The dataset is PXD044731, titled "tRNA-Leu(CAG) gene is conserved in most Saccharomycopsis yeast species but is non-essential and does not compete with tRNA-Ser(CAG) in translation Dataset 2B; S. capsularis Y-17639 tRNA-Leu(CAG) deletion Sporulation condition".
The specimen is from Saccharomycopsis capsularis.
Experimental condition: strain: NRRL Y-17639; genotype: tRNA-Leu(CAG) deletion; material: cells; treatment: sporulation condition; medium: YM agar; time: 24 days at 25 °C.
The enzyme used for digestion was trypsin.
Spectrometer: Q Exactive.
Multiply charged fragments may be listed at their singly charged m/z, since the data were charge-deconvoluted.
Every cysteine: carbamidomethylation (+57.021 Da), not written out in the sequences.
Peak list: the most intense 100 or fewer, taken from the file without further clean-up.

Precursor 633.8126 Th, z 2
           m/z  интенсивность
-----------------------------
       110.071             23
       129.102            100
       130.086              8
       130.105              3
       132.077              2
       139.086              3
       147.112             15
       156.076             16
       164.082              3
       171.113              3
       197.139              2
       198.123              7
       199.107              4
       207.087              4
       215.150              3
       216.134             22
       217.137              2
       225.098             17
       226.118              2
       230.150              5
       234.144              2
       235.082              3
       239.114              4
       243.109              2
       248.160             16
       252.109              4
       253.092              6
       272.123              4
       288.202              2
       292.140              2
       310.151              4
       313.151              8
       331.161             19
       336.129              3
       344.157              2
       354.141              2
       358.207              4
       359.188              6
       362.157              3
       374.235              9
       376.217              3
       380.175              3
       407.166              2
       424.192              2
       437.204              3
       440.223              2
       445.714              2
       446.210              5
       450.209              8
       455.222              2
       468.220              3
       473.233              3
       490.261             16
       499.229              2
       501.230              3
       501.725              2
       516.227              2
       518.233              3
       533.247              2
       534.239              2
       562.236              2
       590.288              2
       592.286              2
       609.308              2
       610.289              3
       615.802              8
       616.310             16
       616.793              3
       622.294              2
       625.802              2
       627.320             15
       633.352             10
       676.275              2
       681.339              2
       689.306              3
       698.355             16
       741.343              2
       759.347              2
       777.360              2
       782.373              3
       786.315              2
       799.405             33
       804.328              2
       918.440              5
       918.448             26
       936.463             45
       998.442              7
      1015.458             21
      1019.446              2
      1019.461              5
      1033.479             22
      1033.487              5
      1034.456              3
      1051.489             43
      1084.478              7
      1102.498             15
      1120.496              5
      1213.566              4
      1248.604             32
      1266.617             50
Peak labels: 110.07 is immonium H | 129.10 is y_1-H2O | 130.09 is y_1-NH3 | 130.11 is y_1-H2O isotope | 147.11 is y_1 | 198.12 is b_2-H2O | 199.11 is b_2-NH3 | 216.13 is b_2 | 217.14 is b_2 isotope | 225.10 is int(N[Deamidated]H-CO) | 230.15 is y_2-H2O | 239.11 is int(HT) | 243.11 is int(NQ) | 248.16 is y_2 | 252.11 is int(HN) | 253.09 is int(N[Deamidated]H) | 292.14 is int(HTA-H2O) | 310.15 is int(HTA) | 313.15 is b_3-H2O | 331.16 is b_3 | 336.13 is int(N[Deamidated]HT-H2O) | 344.16 is int(NQT) | 354.14 is int(N[Deamidated]HT) | 358.21 is y_3-H2O | 359.19 is y_3-NH3 | 376.22 is y_3 | 380.18 is b_7-H2O++ | 424.19 is int(TAHN) | 437.20 is b_8-H2O++ | 440.22 is a_4 | 446.21 is b_8++ | 450.21 is b_4-H2O | 468.22 is b_4 | 473.23 is y_4-NH3 | 490.26 is y_4 | 501.23 is b_9-H2O++ | 501.73 is b_9-NH3++ | 609.31 is y_5-H2O | 610.29 is y_5-NH3 | 622.29 is b_6-H2O | 627.32 is y_5 | 698.36 is y_6 | 759.35 is b_7-H2O | 777.36 is b_7 | 782.37 is y_7-NH3 | 799.41 is y_7 | 918.45 is y_8-H2O | 936.46 is y_8 | 1019.46 is b_9 | 1033.48 is y_9-H2O | 1034.46 is y_9-NH3 | 1051.49 is y_9 | 1102.50 is b_10-H2O | 1266.62 is precursor
Best hit: SKN[Deamidated]HTAHNQTK (0.99)
Modifications: deamidation on N3; Calculated mass: 1265.6113 Da; Precursor mass error: -0.5 ppm; Matched intensity: 74%; Bonds covered: 9 of 10; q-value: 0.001; Measured neutral mass: 1265.611 Da